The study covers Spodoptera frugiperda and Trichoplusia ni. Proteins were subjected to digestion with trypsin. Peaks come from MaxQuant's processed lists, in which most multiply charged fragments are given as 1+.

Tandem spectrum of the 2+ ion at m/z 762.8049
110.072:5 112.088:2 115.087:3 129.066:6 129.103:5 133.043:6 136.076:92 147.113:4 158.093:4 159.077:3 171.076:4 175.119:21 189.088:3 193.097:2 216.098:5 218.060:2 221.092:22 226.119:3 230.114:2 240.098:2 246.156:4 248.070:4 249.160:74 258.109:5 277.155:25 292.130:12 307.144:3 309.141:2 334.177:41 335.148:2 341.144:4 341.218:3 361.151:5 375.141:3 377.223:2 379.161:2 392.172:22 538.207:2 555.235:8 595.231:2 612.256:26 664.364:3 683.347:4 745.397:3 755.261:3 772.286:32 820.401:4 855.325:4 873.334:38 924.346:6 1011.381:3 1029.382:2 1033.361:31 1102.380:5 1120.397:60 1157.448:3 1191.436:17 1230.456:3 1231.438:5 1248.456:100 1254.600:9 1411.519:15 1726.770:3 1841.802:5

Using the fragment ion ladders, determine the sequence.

Converting the precursor at m/z 762.8049 (2+) to neutral mass gives 1523.595 Da.

y series, read from the C-terminus, beginning at water plus a proton (19.018):
y1 175.119: +156.101 = R
y2 335.148: +160.029 = C(+57.02)
y3 392.172: +57.024 = G
y4 555.235: +163.063 = Y
y5 612.256: +57.021 = G
y6 772.286: +160.030 = C(+57.02)
y7 873.334: +101.048 = T
y8 1033.361: +160.027 = C(+57.02)
y9 1120.397: +87.036 = S
y10 1191.436: +71.039 = A
y11 1248.456: +57.020 = G
y12 1411.519: +163.063 = Y
Intact peptide (MH+) less the final y ion: 113.08 = L/I

b series from the N-terminal end, starting value H+ (1.007):
b2 277.155: +276.148 = perhaps L/I + Y (order unknown)
b3 334.177: +57.022 = G

Match = IYGASC[Carbamidomethyl]TC[Carbamidomethyl]GYGC[Carbamidomethyl]R, mass (calc.) = 1523.596 Da. These steps cannot tell L from I.

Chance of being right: 99%
Peak identities:
m/z 175.119: y1
m/z 335.148: y2
m/z 392.172: y3
m/z 555.235: y4
m/z 612.256: y5
m/z 772.286: y6
m/z 873.334: y7
m/z 1033.361: y8
m/z 1120.397: y9
m/z 1191.436: y10
m/z 1248.456: y11
m/z 1411.519: y12
m/z 277.155: b2
m/z 334.177: b3
m/z 158.093: y1-NH3
m/z 375.141: y3-NH3
m/z 538.207: y4-NH3
m/z 595.231: y5-NH3
m/z 755.261: y6-NH3
m/z 855.325: y7-H2O
m/z 1102.380: y9-H2O
m/z 1230.456: y11-H2O
m/z 1231.438: y11-NH3
m/z 249.160: a2
m/z 129.066: internal GA
m/z 159.077: internal AS
m/z 193.097: internal YG-CO
m/z 216.098: internal GAS
m/z 218.060: internal C[Carbamidomethyl]G
m/z 221.092: internal YG
m/z 248.070: internal SC[Carbamidomethyl]
m/z 292.130: internal YGA
m/z 379.161: internal YGAS
m/z 112.088: Imm-R-NH3
m/z 133.043: Imm-C(cam)
m/z 136.076: Imm-Y